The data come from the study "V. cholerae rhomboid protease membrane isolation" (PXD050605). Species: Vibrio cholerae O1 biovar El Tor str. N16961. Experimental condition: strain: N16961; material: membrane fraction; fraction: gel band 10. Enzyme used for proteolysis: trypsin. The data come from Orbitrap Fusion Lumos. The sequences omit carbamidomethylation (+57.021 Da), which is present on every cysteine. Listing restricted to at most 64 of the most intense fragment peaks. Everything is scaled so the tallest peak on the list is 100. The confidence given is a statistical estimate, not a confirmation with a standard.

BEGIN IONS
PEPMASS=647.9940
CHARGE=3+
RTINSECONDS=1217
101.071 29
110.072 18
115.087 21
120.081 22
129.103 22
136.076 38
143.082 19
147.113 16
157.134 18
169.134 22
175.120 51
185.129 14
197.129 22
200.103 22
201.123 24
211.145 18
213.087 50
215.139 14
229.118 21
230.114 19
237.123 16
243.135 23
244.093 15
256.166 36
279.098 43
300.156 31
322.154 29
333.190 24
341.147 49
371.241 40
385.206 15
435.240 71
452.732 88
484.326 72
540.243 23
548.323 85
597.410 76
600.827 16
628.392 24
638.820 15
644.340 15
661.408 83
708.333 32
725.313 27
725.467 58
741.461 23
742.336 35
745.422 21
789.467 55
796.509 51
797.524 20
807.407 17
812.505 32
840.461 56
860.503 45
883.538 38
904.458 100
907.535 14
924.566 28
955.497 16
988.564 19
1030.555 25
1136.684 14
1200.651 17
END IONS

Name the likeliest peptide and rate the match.
1. AAIEENNPDQAQLLIM(+15.99)R 99%

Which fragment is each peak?
101.071 immonium Q, 115.087 a2+, 143.082 b2+, 175.120 y1+, 256.166 b3+, 322.154 y2+, 341.147 internal PDQ, 371.241 y3-CH4SO+, 385.206 b4+, 435.240 y3+, 484.326 y4-CH4SO+, 540.243 internal PDQAQ, 548.323 y4+, 597.410 y5-CH4SO+, 600.827 y10++, 661.408 y5+, 725.313 b7-NH3+, 725.467 y6-CH4SO+, 742.336 b7+, 789.467 y6+, 796.509 y7-CH4SO+, 860.503 y7+, 924.566 y8-CH4SO+, 988.564 y8+, 1200.651 y10+
Likely co-fragmented peptide: YDIPVIM(+15.99)DSAR (2+, m/z 648.32): 279.098 b2+, 333.190 y3+, 708.333 y6+, 807.407 y7+, 904.458 y8+